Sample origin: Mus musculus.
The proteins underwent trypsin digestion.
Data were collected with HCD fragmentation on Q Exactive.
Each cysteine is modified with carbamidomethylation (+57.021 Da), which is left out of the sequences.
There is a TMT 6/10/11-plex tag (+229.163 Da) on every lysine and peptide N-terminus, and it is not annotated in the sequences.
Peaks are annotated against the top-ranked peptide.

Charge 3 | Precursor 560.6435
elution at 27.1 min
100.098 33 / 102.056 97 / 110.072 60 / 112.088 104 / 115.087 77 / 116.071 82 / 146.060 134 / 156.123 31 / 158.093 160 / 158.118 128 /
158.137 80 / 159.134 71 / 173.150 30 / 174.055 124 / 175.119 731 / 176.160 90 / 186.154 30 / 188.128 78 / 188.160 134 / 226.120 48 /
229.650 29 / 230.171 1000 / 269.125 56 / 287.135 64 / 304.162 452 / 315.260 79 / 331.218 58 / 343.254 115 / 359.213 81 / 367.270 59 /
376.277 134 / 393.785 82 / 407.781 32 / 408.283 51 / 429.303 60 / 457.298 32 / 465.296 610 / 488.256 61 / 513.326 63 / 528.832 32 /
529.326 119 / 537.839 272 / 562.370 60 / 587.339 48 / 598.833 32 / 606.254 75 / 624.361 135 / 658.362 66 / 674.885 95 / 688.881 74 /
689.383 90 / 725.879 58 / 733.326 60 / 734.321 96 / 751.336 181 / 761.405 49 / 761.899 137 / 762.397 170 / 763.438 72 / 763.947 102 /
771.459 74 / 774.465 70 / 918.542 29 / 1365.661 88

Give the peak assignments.
mz,ion
175.119,y1
304.162,y2
751.336,y5
343.254,b1
457.298,b2
407.781,b3^2
465.296,b4^2
529.326,b5^2
624.361,b6^2
688.881,b7^2
158.093,y1-NH3
287.135,y2-NH3
606.254,y4-NH3
733.326,y5-H2O
315.260,a1
429.303,a2
587.339,int NKD
102.056,immonium E
112.088,immonium R-NH3
230.171,whole tag
689.383,b7^2 isotope

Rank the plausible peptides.
LNKDQW[+3.9949]EER
Match probability: 90%
Alternative assignments: none found

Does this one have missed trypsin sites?
Count: 1. Location: after K3.